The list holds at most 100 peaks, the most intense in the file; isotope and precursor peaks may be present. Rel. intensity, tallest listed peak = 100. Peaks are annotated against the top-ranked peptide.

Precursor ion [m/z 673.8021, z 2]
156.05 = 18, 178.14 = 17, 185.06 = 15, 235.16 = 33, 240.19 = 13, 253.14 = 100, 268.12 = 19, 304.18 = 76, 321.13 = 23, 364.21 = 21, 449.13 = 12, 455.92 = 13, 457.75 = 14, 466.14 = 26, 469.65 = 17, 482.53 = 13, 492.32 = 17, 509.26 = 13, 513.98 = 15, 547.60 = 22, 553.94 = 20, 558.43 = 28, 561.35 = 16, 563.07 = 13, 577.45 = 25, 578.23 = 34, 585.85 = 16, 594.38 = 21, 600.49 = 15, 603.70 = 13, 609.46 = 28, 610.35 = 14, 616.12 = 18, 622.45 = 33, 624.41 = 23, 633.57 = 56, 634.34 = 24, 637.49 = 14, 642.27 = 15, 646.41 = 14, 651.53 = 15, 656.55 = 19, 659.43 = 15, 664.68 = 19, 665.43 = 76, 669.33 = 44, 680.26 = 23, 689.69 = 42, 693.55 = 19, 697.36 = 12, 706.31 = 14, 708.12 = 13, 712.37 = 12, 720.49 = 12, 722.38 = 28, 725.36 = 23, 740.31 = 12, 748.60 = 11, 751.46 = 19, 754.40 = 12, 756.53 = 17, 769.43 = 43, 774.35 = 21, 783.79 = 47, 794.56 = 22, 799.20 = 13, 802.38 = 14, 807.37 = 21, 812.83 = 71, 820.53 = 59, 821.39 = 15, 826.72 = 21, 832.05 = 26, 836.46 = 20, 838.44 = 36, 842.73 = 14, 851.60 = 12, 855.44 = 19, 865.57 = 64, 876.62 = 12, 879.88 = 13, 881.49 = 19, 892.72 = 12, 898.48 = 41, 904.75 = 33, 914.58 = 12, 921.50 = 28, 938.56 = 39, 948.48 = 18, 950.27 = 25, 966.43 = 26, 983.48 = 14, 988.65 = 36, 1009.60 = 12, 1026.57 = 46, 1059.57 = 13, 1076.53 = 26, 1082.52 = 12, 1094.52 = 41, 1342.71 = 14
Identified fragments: y1 +H 156.05, y2 +P 253.14, y4 +QQ 509.26, y5 +L 622.45, y6 +F 769.43, y7 +E 898.48, y8 +K 1026.57, y8^2 513.98, b2 +C(+57.02)C(+57.02) 321.13, b3 +K 449.13, b4 +E 578.23, b5 +F 725.36, b6 +L 838.44, b7 +Q 966.43, b8 +Q 1094.52, y2-18 235.16, y3-17 364.21, y7-17 881.49, b7-18 948.48, b8-18 1076.53
Putative IDs:
#1 C(+57.02)C(+57.02)KEFLQQPH	0.99
Share of listed intensity explained: 26% | Protein match: Low molecular weight phosphotyrosine protein phosphatase (ACP1, A0A6J0STR2) | Residues: 149-158 | Species: Pogona vitticeps | Neutral mass: 1345.590 Da

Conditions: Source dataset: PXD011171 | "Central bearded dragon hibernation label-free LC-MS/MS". Species: Pogona vitticeps. The peptides result from digestion with trypsin. The measurements were made on Orbitrap Fusion Lumos. MS2 resolution: low (0.5 m/z tolerance).